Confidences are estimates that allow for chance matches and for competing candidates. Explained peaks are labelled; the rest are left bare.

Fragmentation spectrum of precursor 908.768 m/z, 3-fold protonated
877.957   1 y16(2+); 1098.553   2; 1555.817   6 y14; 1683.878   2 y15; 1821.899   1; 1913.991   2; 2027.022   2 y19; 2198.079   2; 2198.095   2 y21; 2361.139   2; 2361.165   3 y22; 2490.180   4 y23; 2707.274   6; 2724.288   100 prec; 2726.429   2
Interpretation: YAEYGNNGTAQPNDSSFVHLVTALR - very likely
Modifications: none; Theoretical neutral mass: 2723.2940 Da; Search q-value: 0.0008; Order not shown by the fragments: Y1-A2, G5-N6, N7-T9, P12-R25

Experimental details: enzyme=trypsin. Instrument: timsTOF Pro; fragmentation: CID.